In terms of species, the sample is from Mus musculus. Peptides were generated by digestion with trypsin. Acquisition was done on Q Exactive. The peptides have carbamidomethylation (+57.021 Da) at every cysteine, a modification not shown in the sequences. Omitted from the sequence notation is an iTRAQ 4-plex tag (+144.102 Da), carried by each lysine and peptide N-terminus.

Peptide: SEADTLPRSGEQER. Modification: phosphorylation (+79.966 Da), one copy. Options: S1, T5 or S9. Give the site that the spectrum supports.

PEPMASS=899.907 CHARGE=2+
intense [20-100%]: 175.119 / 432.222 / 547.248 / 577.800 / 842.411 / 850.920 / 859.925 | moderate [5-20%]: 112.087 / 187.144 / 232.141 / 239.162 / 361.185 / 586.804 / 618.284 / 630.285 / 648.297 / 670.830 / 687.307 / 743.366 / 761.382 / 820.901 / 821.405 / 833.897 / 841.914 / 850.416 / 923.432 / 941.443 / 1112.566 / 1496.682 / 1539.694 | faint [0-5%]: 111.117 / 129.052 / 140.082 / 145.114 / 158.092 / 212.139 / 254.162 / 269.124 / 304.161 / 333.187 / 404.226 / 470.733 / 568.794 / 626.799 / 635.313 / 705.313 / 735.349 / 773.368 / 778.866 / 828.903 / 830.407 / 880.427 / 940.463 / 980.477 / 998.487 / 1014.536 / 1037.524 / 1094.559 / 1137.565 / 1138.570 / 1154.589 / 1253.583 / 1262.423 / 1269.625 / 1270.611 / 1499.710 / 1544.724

Site: S9. Peptide: SEADTLPRS(ph)GEQER. S9 fits b5 at 648.297, b6 at 761.382 and b8 at 1014.536; the alternative, T5, fails to. The evidence from b4 at 547.248, b5 at 648.297 and b6 at 761.382 fits S9 and not S1.

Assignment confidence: firm, 99%
Ions assigned:
- y1, 175.119
- y2, 304.161
- y5, 618.284
- b1, 232.141
- b2, 361.185
- b3, 432.222
- b4, 547.248
- b5, 648.297
- b6, 761.382
- b8, 1014.536
- y1-NH3, 158.092
- y6-H3PO4, 687.307
- y8-H3PO4, 940.463
- y8-H3PO4(2+), 470.733
- y10-H3PO4, 1154.589
- y10-H3PO4(2+), 577.800
- y12-H3PO4(2+), 670.830
- y13-H3PO4(2+), 735.349
- b5-H2O, 630.285
- b6-H2O, 743.366
- b11-H3PO4, 1269.625
- b11-H3PO4(2+), 635.313
- a2, 333.187
- a3, 404.226
- precursor-H3PO4(2+), 850.920
- int PR, 254.162
- imm(R-NH3), 112.087